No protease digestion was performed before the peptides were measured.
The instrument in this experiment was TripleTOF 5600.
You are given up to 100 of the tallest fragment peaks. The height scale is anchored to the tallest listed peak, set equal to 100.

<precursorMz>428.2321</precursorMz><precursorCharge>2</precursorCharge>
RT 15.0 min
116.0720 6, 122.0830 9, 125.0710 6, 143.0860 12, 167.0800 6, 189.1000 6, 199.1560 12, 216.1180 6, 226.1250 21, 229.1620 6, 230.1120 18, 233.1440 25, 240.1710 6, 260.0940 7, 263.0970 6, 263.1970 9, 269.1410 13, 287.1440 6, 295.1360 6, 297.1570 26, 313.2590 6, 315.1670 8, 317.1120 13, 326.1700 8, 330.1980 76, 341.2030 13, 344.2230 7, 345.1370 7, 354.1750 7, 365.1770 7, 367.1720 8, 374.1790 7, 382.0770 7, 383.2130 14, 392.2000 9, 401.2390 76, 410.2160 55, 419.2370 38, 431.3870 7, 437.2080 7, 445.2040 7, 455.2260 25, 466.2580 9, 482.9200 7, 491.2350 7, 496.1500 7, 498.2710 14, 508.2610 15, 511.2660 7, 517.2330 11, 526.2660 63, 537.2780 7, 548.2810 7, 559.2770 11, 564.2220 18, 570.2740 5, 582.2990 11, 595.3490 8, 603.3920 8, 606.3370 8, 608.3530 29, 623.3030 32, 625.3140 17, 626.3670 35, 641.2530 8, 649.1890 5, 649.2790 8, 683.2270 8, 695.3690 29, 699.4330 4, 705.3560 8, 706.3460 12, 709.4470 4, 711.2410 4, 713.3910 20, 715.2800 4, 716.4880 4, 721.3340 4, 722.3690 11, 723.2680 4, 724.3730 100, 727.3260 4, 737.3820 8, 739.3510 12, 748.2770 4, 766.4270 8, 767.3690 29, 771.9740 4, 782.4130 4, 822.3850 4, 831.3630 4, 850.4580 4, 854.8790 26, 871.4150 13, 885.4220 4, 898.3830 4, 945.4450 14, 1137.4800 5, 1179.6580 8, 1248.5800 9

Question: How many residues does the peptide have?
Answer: Its length is 9 residues.

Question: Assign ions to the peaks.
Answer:
| m/z | ion |
|---|---|
| 125.0710 | b2-H2O |
| 143.0860 | b2 |
| 230.1120 | b3 |
| 233.1440 | y2 |
| 297.1570 | PQA internal |
| 330.1980 | y3 |
| 401.2390 | y4 |
| 419.2370 | p-H2O²⁺ |
| 437.2080 | b5-H2O |
| 455.2260 | b5 |
| 498.2710 | a6 |
| 508.2610 | b6-H2O |
| 526.2660 | b6 |
| 608.3530 | y6-H2O |
| 623.3030 | b7 |
| 626.3670 | y6 |
| 695.3690 | y7-H2O |
| 706.3460 | b8-H2O |
| 713.3910 | y7 |
| 724.3730 | b8 |
| 766.4270 | y8-H2O |
| 767.3690 | y8-NH3 |

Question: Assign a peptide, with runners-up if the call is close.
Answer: AASPQAPTL, probability 0.90; or ASAPGAAPLT, probability 0.05
Another sequence also explains some of the peaks.

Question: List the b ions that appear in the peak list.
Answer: b2, b3, b5, b6, b7 and b8.